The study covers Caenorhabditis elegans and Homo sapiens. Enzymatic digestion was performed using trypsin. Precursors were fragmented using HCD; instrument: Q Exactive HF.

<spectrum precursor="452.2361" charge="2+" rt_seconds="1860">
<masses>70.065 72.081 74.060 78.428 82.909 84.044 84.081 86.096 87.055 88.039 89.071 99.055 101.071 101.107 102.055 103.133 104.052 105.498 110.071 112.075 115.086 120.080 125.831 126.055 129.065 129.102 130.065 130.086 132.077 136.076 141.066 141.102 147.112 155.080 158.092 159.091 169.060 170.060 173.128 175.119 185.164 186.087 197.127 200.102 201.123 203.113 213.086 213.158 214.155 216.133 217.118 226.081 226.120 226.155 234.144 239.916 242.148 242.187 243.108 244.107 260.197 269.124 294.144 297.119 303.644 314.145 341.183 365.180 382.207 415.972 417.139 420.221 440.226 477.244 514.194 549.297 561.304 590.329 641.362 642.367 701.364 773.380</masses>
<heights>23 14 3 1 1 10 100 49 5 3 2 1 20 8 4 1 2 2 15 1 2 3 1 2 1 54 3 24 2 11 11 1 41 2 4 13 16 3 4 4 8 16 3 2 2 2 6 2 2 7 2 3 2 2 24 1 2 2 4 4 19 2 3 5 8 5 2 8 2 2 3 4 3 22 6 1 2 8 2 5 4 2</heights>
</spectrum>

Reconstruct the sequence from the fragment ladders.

The precursor, m/z 452.2361 with charge state 2+, has neutral mass 902.458 Da.

Start at 19.018 (water plus a proton) and follow the y series from the C-terminus:
y1 147.112: +128.094 = K
y2 234.144: +87.032 = S
y3 420.221: +186.077 = W
y4 477.244: +57.023 = G
y5 590.329: +113.085 = L/I
Gap from the last y ion to MH+: 313.14 = an open gap

From a start of one proton (1.007), the b ions read from the N-terminal end:
b2 186.087: +185.080 = a gap (could be A + N, or G + Q, in either order)
b3 314.145: +128.058 = Q

What the steps support is <185.080>QLGWSK; they leave the rest open. Mass does not tell L from I, so L stands for either.

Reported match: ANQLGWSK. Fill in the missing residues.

AN accounts for the 185.080 gap (calc. 185.080).
Total: 902.461 Da calculated, 902.458 Da from the precursor.

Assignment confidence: 0.99
Fragment annotation:
m/z 84.044: immonium Q-NH3
m/z 84.081: immonium K-NH3
m/z 86.096: immonium L/I
m/z 87.055: immonium N
m/z 101.071: immonium Q
m/z 101.107: immonium K
m/z 129.102: y1-H2O
m/z 130.086: y1-NH3
m/z 147.112: y1
m/z 158.092: a2
m/z 159.091: immonium W
m/z 169.060: b2-NH3
m/z 186.087: b2
m/z 216.133: y2-H2O
m/z 217.118: y2-NH3
m/z 234.144: y2
m/z 297.119: b3-NH3
m/z 314.145: b3
m/z 420.221: y3
m/z 477.244: y4
m/z 590.329: y5
m/z 701.364: y6-NH3